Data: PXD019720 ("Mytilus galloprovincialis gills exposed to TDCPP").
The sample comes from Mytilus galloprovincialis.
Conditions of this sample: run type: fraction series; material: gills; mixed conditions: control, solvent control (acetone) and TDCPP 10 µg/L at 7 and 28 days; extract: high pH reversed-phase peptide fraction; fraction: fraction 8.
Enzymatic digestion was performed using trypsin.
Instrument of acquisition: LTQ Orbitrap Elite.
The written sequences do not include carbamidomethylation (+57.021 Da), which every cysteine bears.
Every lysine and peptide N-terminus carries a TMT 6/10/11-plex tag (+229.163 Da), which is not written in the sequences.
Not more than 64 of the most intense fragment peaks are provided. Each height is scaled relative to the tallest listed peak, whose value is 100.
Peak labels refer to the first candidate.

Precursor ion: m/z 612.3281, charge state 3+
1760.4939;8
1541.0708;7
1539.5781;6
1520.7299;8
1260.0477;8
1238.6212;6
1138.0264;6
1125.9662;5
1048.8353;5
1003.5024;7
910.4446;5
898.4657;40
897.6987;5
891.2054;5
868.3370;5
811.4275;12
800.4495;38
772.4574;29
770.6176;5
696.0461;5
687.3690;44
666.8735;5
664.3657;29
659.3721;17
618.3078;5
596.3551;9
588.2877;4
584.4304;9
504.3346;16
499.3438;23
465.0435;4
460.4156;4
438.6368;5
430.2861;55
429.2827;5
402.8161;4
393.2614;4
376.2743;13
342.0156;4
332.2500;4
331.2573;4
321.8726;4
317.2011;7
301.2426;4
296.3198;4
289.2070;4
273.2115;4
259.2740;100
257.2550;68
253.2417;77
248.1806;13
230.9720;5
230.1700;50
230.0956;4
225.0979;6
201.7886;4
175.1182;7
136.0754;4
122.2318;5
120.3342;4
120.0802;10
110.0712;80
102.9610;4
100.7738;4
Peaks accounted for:
376.27	y1+
504.33	y2+
664.37	y3+
811.43	y4+
898.47	y5+
317.20	b1+
430.29	b2+
687.37	b4+
800.45	b5+
289.21	a1+
499.34	a3+
659.37	a4+
772.46	a5+
110.07	immonium H
120.08	immonium F
230.17	whole tag
First choice: SLPCLHSFCQK
Conf.: 99%
Chemical formula: C75[13C]8H133N19[15N]2O21S2
Calculated mass: 1833.9635 Da
Mass error: -0.6 ppm
Bond coverage: 9 of 10
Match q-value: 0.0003
Protein match: TRIM56 (MGAL_10B060186, A0A8B6C408)
Organism: Mytilus galloprovincialis